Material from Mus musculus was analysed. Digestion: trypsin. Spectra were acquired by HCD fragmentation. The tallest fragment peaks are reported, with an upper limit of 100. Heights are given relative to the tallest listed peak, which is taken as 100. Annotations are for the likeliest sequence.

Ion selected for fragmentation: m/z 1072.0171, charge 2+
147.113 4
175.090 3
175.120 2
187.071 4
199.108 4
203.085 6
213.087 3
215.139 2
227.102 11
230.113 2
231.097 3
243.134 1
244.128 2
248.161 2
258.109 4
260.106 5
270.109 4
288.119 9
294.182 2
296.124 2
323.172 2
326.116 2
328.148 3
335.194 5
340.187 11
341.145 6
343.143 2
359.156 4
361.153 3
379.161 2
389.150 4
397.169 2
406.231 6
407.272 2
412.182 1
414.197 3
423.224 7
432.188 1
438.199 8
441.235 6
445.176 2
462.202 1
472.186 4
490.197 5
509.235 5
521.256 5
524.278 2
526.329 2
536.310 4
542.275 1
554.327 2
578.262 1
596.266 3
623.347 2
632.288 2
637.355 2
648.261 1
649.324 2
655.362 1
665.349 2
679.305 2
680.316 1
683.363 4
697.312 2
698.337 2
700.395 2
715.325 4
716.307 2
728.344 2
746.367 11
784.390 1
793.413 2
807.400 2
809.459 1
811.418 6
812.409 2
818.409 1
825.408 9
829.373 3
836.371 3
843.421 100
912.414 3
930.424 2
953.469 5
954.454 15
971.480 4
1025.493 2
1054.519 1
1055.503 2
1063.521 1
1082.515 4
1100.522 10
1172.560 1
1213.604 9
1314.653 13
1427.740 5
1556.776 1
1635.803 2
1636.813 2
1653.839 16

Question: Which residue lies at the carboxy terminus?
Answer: Lysine [K].

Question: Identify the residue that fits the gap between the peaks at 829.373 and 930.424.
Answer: The observed gap, 101.051, agrees with the residue mass of threonine (T), 101.048.

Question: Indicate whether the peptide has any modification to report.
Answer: None to report.

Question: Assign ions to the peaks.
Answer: 147.113: y1 | 248.161: y2 | 335.194: y3 | 406.231: y4 | 521.256: y5 | 746.367: y7 | 843.421: y8 | 971.480: y9 | 1100.522: y10 | 1213.604: y11 | 1314.653: y12 | 1427.740: y13 | 1556.776: y14 | 1653.839: y15 | 203.085: b2 | 260.106: b3 | 389.150: b4 | 490.197: b5 | 829.373: b8 | 930.424: b9 | 1172.560: b11 | 632.288: y6-NH3 | 825.408: y8-H2O | 953.469: y9-H2O | 954.454: y9-NH3 | 1082.515: y10-H2O | 1636.813: y15-NH3 | 818.409: y15-H2O^2 | 472.186: b5-H2O | 912.414: b9-H2O | 1025.493: b10-H2O | 175.090: a2 | 361.153: a4 | 462.202: a5 | 187.071: int(GE) | 199.108: int(TP) | 213.087: int(ET-H2O) | 215.139: int(LT) | 227.102: int(PE) | 230.113: int(EQ-CO) | 231.097: int(ET) | 243.134: int(EL) | 258.109: int(EQ) | 270.109: int(GET-H2O) | 288.119: int(GET) | 323.172: int(QPP) | 328.148: int(ETP) | 340.187: int(PEL) | 341.145: int(PQD) | 359.156: int(AGET) | 412.182: int(PQDA) | 438.199: int(PPQD) | 441.235: int(TPEL) | 509.235: int(PPQDA) | 596.266: int(PPQDAS) | 683.363: int(PELTLE)

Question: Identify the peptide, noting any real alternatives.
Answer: MAGETPELTLEQPPQDASTK (almost certain)

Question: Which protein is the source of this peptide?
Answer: Apoptosis regulator BAX (Bax, Q07813), residues 38 to 57; number of other genes with the same peptide: 1.

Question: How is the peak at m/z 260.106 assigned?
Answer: The m/z 260.106 peak is b3, meaning the first 3 residues (MAG), charge 1+.

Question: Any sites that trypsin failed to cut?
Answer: There are none.